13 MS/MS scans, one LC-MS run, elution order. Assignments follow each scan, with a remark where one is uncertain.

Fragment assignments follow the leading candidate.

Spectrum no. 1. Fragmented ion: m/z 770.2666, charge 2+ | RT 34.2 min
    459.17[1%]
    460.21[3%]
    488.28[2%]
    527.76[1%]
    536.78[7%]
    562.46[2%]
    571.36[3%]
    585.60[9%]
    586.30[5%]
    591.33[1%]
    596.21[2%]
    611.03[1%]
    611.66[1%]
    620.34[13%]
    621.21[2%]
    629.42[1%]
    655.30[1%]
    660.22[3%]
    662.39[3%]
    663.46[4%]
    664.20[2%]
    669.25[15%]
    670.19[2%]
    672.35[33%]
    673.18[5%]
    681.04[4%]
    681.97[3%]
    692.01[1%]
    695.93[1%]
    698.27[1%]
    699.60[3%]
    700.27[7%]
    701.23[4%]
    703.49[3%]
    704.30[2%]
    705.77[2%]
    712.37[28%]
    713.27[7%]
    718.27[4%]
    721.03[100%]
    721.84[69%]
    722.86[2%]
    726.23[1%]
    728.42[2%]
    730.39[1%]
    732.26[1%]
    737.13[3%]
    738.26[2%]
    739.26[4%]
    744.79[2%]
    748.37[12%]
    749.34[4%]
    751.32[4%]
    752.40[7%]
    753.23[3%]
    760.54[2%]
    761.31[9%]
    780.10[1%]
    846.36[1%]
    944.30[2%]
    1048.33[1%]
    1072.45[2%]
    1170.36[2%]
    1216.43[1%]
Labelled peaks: y8-H3PO4++ = 488.28, y9-H3PO4++ = 536.78, y9++ = 585.60, b5 = 596.21, y10-H3PO4++ = 620.34, y5 = 662.39, y10++ = 669.25, parent-H3PO4++ = 721.03, parent-H2O++ = 761.31, y7-H3PO4 = 846.36, y9-H3PO4 = 1072.45
Best match: SDS(+79.97)PES(+79.97)DTEREK
How sure: 70%
Close rivals: SDS(+79.97)PESDT(+79.97)EREK (prob. 20%)

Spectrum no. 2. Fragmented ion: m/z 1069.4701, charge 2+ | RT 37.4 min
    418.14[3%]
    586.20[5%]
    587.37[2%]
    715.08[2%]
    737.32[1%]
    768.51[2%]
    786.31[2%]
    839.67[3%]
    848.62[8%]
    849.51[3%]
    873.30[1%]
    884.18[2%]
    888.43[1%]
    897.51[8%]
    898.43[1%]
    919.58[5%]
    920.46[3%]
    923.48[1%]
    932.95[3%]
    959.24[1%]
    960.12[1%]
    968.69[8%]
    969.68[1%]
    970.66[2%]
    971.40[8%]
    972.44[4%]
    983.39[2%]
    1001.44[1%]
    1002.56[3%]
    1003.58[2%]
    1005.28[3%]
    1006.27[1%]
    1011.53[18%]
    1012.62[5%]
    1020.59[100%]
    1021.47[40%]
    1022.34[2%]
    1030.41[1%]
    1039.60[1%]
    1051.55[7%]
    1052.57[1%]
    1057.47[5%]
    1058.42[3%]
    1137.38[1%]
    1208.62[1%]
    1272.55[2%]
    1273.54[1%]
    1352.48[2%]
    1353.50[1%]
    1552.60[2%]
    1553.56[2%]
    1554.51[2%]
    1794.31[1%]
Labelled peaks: y4 = 418.14, y6 = 586.20, y6 M+1 = 587.37, y8 = 786.31, y18-H3PO4++ or y17++ = 848.62, y18++ = 897.51, y20-H3PO4++ = 919.58, y19++ = 932.95, b11-H3PO4 = 983.39, parent-H3PO4++ = 1020.59, y11 = 1057.47, y11 M+1 = 1058.42, b14 = 1352.48, b14 M+1 = 1353.50, b16 = 1552.60, b16 M+1 = 1553.56
Best match: SDAAPAAS(+79.97)DSKPSSAEPAPSSK
How sure: 40%
Close rivals: SDAAPAASDSKPSS(+79.97)AEPAPSSK (prob. 30%); SDAAPAASDSKPS(+79.97)SAEPAPSSK (prob. 25%)

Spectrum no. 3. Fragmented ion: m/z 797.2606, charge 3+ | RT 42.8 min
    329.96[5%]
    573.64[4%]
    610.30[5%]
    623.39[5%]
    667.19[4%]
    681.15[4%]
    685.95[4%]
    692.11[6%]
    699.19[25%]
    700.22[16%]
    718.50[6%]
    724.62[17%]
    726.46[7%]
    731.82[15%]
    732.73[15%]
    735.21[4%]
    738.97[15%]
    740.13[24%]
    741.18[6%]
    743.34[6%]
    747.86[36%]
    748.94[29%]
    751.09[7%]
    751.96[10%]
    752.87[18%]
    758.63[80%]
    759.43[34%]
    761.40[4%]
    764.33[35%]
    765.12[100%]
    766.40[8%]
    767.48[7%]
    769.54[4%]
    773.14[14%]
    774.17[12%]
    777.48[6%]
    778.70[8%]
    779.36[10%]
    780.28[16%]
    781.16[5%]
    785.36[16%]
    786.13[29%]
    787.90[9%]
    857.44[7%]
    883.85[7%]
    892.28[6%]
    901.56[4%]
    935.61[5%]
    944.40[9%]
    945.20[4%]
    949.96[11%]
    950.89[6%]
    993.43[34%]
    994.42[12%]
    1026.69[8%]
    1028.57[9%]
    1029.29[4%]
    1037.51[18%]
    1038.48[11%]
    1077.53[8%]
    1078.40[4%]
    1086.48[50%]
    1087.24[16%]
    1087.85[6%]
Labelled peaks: parent-H3PO4+++ = 764.33, y6-NH3 = 780.28, y6-NH3 M+1 = 781.16, y16-H3PO4++ = 944.40, y15++ = 949.96, y16++ = 993.43, y18-H2O++ = 1077.53, y18++ = 1086.48
Best match: AFGESS(+79.97)TESDEDEEEGC(+57.02)S(+79.97)HK
How sure: 15%
Close rivals: AFGESST(+79.97)ESDEDEEEGC(+57.02)S(+79.97)HK (prob. 15%); AFGES(+79.97)STESDEDEEEGC(+57.02)S(+79.97)HK (prob. 10%); AFGESS(+79.97)TES(+79.97)DEDEEEGC(+57.02)SHK (prob. 10%)

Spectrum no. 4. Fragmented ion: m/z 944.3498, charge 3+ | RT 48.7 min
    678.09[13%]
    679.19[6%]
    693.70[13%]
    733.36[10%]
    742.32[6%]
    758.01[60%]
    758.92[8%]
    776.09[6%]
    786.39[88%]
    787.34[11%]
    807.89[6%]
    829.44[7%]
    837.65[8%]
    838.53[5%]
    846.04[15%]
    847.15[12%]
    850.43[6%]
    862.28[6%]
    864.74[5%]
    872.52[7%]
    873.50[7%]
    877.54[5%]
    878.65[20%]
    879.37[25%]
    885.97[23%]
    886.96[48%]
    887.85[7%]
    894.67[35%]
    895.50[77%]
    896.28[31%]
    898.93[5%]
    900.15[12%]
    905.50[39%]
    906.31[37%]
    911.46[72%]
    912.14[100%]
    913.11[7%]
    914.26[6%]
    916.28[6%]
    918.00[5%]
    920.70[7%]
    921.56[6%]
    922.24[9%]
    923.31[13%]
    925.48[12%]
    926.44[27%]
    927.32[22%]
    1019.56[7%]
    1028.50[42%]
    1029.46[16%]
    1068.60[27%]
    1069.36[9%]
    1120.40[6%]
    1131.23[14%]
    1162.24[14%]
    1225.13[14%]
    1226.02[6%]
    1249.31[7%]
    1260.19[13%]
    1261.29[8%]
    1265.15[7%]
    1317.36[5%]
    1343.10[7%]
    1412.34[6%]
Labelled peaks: b6-H3PO4 = 678.09, b6-H3PO4 M+1 = 679.19, y7 = 733.36, y14++ = 758.01, b6 = 776.09, y15++ = 786.39, y16++ = 850.43, y8 = 862.28, y17++ = 879.37, parent-H3PO4+++ = 912.14, y18++ = 922.24, y20++ = 1028.50, y10 = 1120.40, b11 = 1260.19, b11 M+1 = 1261.29, b12 = 1317.36, b25++ = 1343.10
Best match: NS(+79.97)T(+79.97)PSEPDSGQGPPAEEEEGEEEAAK
How sure: 45%
Close rivals: NST(+79.97)PS(+79.97)EPDSGQGPPAEEEEGEEEAAK (prob. 25%); NS(+79.97)TPS(+79.97)EPDSGQGPPAEEEEGEEEAAK (prob. 10%)

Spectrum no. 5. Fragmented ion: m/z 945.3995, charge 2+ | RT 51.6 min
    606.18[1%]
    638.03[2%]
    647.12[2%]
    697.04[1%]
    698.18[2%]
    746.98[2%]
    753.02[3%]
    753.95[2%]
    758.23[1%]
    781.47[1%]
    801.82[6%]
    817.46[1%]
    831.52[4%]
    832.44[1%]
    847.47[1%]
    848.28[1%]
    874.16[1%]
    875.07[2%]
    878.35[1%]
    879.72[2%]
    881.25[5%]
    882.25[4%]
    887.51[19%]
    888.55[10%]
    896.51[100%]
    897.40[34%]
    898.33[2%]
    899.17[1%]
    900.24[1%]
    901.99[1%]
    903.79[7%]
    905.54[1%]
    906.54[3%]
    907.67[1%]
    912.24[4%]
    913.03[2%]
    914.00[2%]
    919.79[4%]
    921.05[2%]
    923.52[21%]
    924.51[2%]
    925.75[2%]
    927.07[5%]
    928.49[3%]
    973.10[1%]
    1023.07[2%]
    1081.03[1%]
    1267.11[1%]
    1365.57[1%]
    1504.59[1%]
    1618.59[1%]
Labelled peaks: b8 = 887.51, b8 M+1 = 888.55, parent-H3PO4++ = 896.51, y8-H3PO4 = 905.54, y7-H2O = 928.49
Best match: TGEPDEEEGTFRS(+79.97)SIR
How sure: 40%
Close rivals: TGEPDEEEGTFRSS(+79.97)IR (prob. 40%); TGEPDEEEGT(+79.97)FRSSIR (prob. 20%)

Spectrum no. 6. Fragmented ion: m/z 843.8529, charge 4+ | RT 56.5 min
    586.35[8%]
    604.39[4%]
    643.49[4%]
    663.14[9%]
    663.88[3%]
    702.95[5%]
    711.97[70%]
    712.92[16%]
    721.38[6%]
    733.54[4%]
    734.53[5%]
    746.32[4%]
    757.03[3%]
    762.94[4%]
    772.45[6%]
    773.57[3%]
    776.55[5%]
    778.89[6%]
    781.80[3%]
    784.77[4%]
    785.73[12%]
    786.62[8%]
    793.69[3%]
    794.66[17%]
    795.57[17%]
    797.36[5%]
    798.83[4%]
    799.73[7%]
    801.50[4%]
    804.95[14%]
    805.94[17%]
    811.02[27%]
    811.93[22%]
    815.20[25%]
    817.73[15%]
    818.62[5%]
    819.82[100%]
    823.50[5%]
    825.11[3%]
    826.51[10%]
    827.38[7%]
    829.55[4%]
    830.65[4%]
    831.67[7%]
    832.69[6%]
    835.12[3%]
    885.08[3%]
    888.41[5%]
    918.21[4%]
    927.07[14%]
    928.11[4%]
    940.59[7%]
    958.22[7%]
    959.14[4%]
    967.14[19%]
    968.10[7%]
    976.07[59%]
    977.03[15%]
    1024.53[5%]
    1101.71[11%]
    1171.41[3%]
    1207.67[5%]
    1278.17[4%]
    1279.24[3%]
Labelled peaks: y11++ = 586.35, y14-H3PO4++ or y13++ = 663.14, y14++ = 711.97, y7 = 721.38, parent-H3PO4++++ = 819.82, y8 = 888.41, b20-H3PO4++ = 927.07, b19++ = 940.59, b20-H2O++ = 967.14, b20++ = 976.07, b23++ = 1101.71, y11 = 1171.41, b25++ = 1207.67
Best match: SSTEARPGTSTAGT(+79.97)PDGPEAPPGPDAS(+79.97)PDASFGK
How sure: 40%
Close rivals: SSTEARPGTS(+79.97)TAGTPDGPEAPPGPDAS(+79.97)PDASFGK (prob. 15%); SSTEARPGTST(+79.97)AGTPDGPEAPPGPDAS(+79.97)PDASFGK (prob. 10%); SSTEARPGT(+79.97)STAGTPDGPEAPPGPDAS(+79.97)PDASFGK (prob. 5%)

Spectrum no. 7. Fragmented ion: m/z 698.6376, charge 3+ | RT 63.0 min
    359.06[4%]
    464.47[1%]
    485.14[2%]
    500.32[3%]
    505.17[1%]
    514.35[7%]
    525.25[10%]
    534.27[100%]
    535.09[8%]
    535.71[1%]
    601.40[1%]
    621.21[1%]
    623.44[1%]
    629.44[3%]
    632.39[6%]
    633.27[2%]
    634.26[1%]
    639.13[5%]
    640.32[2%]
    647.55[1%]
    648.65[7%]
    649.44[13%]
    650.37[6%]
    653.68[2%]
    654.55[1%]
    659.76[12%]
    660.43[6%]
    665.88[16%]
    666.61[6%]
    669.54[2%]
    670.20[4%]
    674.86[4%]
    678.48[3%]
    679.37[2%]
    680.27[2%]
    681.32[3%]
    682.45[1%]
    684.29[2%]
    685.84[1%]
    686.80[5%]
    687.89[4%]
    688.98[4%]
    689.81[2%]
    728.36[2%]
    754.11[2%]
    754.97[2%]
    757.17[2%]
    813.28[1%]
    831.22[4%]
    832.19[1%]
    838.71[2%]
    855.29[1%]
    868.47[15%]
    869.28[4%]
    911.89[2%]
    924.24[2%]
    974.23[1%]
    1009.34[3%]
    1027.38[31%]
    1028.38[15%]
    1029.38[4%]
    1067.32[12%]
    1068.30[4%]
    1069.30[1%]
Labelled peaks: b4 = 359.06, b10++ = 514.35, y9-H2O++ = 525.25, y9++ = 534.27, y11++ = 632.39, y5 = 639.13, y5 M+1 = 640.32, parent-H3PO4+++ = 665.88, y6-H3PO4 = 670.20, b14++ = 728.36, b8 = 831.22, b8 M+1 = 832.19, y15++ = 868.47, y16++ = 911.89, b10-H2O = 1009.34, b10 = 1027.38, b10 M+1 = 1028.38, y9 = 1067.32, y9 M+1 = 1068.30
Best match: ASLSPMDEPVPDSES(+79.97)PVEK
How sure: 98%
Close rivals: n/a
PTMs: phosphorylation on S15
Calculated monoisotopic mass: 2092.8912 Da
Intensity explained: 64%
Bond coverage: 5 of 18

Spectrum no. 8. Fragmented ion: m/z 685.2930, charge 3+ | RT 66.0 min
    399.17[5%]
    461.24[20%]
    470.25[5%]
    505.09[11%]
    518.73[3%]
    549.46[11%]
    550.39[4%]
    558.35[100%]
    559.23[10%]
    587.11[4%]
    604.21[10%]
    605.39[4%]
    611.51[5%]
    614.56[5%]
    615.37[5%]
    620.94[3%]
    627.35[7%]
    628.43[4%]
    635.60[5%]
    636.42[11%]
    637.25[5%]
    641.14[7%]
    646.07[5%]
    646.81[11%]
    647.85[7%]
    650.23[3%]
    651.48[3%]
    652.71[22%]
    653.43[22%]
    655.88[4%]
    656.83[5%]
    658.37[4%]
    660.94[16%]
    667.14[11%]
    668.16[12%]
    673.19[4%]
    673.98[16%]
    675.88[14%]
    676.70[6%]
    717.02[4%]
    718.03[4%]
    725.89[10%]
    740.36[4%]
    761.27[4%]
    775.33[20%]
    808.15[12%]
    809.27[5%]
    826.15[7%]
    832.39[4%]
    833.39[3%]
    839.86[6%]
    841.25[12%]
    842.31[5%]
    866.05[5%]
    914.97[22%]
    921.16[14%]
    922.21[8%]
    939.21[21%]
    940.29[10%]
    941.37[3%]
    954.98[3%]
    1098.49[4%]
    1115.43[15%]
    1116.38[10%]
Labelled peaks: y4 = 505.09, b9++ = 518.73, y10++ = 558.35, y5 = 604.21, y5 M+1 = 605.39, b6-H3PO4 = 641.14, parent-H3PO4+++ = 652.71, y12++ = 658.37, b5 = 668.16, b13++ = 725.89, b14++ = 775.33, b7-H2O = 808.15, b7-H2O M+1 = 809.27, b7 = 826.15, y7 = 832.39, b15++ = 839.86, b8-H3PO4 = 841.25, b8-H3PO4 M+1 = 842.31, b8-H2O = 921.16, b8 = 939.21, b8 M+1 = 940.29, y10 = 1115.43, y10 M+1 = 1116.38
Best match: QNS(+79.97)EEASLPGEDIVEDNK
How sure: 90%
Close rivals: n/a
PTMs: phosphorylation on S3
Calculated monoisotopic mass: 2052.8525 Da
Intensity explained: 52%
Bond coverage: 9 of 17

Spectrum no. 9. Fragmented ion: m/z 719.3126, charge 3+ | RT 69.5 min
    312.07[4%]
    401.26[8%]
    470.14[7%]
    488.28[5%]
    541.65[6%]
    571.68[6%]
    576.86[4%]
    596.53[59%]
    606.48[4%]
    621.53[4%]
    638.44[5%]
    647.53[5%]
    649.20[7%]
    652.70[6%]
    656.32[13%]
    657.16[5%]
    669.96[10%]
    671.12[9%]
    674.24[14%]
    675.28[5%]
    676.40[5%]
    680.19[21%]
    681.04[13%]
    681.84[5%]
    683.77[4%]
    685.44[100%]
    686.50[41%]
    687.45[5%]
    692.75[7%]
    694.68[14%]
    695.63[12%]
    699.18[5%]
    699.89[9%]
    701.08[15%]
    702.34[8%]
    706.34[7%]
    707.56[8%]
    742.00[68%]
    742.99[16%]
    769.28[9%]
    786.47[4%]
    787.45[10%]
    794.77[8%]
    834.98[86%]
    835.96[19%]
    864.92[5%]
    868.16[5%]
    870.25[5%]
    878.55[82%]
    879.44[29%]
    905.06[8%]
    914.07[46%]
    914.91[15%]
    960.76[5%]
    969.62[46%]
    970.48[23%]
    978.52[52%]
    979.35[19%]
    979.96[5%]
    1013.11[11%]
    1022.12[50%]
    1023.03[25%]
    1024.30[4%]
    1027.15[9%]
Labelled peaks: b3-H2O = 312.07, b4 = 401.26, b5-H2O = 470.14, b5 = 488.28, b6-H2O = 656.32, b6-H2O M+1 = 657.16, b6 = 674.24, b6 M+1 = 675.28, y11++ = 685.44, y12-H3PO4++ = 692.75, y12++ = 742.00, b7-H2O = 769.28, b7 = 787.45, y13++ = 834.98, y15-H3PO4++ = 864.92, y14++ = 878.55, y15++ = 914.07, y16++ = 978.52, y17++ = 1022.12
Best match: ISEASWLPEEHYSSS(+79.97)PEK
How sure: 40%
Close rivals: ISEASWLPEEHYS(+79.97)SSPEK (prob. 20%); ISEASWLPEEHY(+79.97)SSSPEK (prob. 15%); ISEASWLPEEHYSS(+79.97)SPEK (prob. 15%)

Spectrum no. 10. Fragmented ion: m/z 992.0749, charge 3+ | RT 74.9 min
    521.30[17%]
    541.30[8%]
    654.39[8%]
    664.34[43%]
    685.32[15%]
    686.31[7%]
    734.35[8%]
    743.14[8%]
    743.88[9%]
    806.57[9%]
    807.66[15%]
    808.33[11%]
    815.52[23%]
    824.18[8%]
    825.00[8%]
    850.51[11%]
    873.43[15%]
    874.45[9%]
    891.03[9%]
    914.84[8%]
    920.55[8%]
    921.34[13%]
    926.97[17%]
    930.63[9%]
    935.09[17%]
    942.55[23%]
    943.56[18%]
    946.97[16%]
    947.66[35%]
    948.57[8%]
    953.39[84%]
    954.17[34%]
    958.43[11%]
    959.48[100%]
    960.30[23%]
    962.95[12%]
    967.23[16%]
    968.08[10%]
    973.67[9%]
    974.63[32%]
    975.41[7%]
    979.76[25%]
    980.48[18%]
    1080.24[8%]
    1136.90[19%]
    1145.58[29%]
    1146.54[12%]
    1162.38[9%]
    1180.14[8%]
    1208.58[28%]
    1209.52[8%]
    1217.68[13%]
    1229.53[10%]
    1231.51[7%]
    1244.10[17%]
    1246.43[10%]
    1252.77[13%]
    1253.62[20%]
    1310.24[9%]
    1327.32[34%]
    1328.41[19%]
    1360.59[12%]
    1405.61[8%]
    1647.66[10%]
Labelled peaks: b5 = 541.30, y10++ = 664.34, b7 = 685.32, b16-H2O++ or y5 = 815.52, b9 = 942.55, parent-H3PO4+++ = 959.48, y16++ = 973.67, y20-H2O++ = 1180.14, y21++ = 1217.68, b12 or y10-H3PO4 = 1229.53, b24-H3PO4++ or y22-H2O++ = 1244.10, y10 = 1327.32, y10 M+1 = 1328.41, b13 = 1360.59, b25-H2O++ = 1405.61, b16 or y14-H3PO4 = 1647.66
Best match: QEVIAGSPC(+57.02)SSLMEGTPQISSEES(+79.97)Y(+79.97)K
How sure: 35%
Close rivals: QEVIAGSPC(+57.02)SSLMEGTPQIS(+79.97)SEES(+79.97)YK (prob. 15%); QEVIAGSPC(+57.02)SSLMEGTPQIS(+79.97)S(+79.97)EESYK (prob. 15%); QEVIAGSPC(+57.02)SSLMEGTPQISS(+79.97)EES(+79.97)YK (prob. 10%)

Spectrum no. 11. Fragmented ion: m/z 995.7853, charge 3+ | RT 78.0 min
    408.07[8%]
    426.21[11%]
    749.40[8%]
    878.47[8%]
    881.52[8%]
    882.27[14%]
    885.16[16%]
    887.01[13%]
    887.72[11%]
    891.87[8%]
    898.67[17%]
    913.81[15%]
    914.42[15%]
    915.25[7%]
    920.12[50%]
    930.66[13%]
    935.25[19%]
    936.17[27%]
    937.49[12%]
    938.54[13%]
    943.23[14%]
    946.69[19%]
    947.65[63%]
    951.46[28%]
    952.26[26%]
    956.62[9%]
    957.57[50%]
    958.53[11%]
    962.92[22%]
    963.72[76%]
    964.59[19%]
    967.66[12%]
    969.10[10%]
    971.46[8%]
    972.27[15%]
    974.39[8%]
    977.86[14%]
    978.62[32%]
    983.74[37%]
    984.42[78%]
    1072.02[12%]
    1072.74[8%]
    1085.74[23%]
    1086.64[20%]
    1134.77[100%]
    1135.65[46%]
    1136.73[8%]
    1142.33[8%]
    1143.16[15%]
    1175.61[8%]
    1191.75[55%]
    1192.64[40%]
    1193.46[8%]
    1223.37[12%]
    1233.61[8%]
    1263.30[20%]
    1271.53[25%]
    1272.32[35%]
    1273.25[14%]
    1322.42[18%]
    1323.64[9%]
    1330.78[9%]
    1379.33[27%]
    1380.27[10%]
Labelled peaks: b4-H2O = 426.21, y12++ = 749.40, y15++ = 885.16, y24+++ or y25-H3PO4+++ = 920.12, y17-H3PO4++ = 943.23, b18-H3PO4++ = 957.57, b17++ = 962.92, y8 = 974.39, y20-H3PO4++ or y19++ = 1085.74, y20++ = 1134.77, y21-H3PO4++ = 1142.33, y21++ = 1191.75, b22-H2O++ = 1233.61, y22++ = 1271.53, y23++ or b24-H3PO4++ = 1322.42, y11 = 1330.78, y24++ = 1379.33
Best match: EVNTC(+57.02)NPSTITGTLS(+79.97)RLSLDEDEEPK
How sure: 60%
Close rivals: EVNTC(+57.02)NPSTITGTLSRLS(+79.97)LDEDEEPK (prob. 20%); EVNTC(+57.02)NPSTITGT(+79.97)LSRLSLDEDEEPK (prob. 10%); EVNTC(+57.02)NPSTIT(+79.97)GTLSRLSLDEDEEPK (prob. 5%)

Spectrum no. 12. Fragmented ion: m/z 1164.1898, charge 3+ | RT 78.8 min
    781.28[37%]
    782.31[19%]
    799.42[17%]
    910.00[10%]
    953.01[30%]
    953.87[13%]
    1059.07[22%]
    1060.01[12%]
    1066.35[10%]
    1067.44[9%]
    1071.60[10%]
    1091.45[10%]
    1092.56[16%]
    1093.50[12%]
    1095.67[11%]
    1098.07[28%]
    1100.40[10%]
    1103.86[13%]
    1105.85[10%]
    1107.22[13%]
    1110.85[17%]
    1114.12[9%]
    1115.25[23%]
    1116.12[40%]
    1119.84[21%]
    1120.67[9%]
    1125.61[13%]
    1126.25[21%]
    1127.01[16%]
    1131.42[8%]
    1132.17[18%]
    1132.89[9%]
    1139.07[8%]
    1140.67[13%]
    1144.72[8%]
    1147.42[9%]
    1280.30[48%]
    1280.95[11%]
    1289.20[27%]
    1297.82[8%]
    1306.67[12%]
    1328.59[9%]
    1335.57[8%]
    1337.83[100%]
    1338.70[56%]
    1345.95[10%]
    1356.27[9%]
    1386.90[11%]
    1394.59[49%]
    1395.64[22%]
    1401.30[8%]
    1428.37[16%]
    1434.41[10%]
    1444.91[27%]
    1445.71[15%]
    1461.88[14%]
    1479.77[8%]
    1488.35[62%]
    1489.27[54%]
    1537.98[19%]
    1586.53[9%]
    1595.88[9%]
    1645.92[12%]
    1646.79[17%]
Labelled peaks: y7 = 781.28, y7 M+1 = 782.31, b8-H2O = 799.42, y17++ = 953.01, y19++ = 1059.07, y9 = 1091.45, b22++ = 1092.56, y24++ = 1280.30, b26-H3PO4++ = 1306.67, y25++ = 1337.83, y12 = 1394.59, y12 M+1 = 1395.64, y27++ = 1444.91, y28++ = 1488.35, y29++ = 1537.98, y31++ = 1645.92
Best match: TVTDVSTIDGNAAELVSGRPLSDTT(+79.97)EPSS(+79.97)PEGK
How sure: 20%
Close rivals: TVTDVSTIDGNAAELVSGRPLSDT(+79.97)TEPSS(+79.97)PEGK (prob. 20%); TVTDVSTIDGNAAELVSGRPLS(+79.97)DTTEPSS(+79.97)PEGK (prob. 15%); TVTDVSTIDGNAAELVS(+79.97)GRPLSDTTEPSS(+79.97)PEGK (prob. 15%)

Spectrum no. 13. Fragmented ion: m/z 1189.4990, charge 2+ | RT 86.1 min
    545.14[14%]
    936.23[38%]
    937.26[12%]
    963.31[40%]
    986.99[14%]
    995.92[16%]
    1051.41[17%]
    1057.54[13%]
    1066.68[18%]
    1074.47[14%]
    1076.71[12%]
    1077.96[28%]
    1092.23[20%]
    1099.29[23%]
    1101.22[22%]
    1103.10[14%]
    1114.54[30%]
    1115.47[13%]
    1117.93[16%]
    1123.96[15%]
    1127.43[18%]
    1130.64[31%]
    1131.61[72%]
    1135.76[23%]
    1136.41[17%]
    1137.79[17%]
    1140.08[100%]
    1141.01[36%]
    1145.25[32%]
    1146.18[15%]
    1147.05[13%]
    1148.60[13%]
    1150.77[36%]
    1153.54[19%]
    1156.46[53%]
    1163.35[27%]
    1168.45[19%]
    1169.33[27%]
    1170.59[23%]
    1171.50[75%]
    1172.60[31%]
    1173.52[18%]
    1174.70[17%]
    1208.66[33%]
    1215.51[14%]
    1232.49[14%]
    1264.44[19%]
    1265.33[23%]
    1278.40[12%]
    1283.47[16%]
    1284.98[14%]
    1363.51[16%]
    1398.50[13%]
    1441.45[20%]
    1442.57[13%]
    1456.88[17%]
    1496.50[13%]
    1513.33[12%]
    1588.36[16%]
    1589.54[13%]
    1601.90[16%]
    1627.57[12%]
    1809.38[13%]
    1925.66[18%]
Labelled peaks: b9 = 963.31, b10-H2O = 1074.47, b10 = 1092.23, y10 = 1114.54, y10 M+1 = 1115.47, parent-H3PO4++ = 1140.08, b11-H2O = 1145.25, b11-H2O M+1 = 1146.18, b11 = 1163.35, y11 = 1215.51, b12 = 1264.44, y13-NH3 = 1398.50, b15 = 1627.57, b18 = 1925.66
Best match: EETEGNESSEATS(+79.97)PVNAIYSLA
How sure: 90%
Close rivals: n/a
PTMs: phosphorylation on S13
Calculated monoisotopic mass: 2376.9846 Da
Intensity explained: 25%
Bond coverage: 6 of 21

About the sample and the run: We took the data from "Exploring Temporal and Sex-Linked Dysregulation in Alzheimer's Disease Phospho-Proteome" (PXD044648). Sample from Mus musculus. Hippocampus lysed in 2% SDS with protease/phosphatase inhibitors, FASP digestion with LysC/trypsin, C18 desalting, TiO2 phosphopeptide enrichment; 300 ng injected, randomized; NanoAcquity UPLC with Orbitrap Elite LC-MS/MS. Experimental condition: material: hippocampus; time: 9 months of age; extract: TiO2-enriched phosphopeptides. Digestion of the proteins employed trypsin. Fragmentation by CID; spectra measured on LTQ Orbitrap Elite. Expect fragment mass errors of up to 0.5 m/z.